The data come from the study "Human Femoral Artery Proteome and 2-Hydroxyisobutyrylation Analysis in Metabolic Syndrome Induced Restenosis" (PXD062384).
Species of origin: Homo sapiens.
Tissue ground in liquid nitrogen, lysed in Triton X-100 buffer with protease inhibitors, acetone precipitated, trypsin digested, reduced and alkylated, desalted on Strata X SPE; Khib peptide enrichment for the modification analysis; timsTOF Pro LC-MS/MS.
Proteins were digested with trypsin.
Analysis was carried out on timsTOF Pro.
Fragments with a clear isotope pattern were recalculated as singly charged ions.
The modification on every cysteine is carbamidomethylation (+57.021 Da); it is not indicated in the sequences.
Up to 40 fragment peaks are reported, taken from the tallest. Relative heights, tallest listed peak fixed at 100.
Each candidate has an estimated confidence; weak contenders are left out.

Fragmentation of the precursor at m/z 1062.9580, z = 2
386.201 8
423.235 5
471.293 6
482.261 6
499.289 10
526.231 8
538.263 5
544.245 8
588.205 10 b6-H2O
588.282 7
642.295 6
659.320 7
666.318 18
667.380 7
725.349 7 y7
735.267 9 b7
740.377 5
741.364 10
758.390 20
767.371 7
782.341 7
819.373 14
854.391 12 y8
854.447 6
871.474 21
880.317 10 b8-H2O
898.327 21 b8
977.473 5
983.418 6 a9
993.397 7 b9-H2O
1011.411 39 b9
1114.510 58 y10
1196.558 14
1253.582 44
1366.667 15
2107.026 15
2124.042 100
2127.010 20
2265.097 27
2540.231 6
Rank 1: DGSCSVEYIPYEAGTYSLN
How sure: high, 90%
Other candidates: nothing close
Modifications: only the fixed ones | Chemical formula: C92H133N21O35S | Theoretical neutral mass: 2123.8994 Da | Intensity explained: 29% | Backbone bonds with an ion: 5 of 18 | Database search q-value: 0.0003 | From protein: Filamin-A (FLNA, P21333) | Location: 1407-1425 | Stretches of unproven order: D1-E7, P10-Y11, A13-N19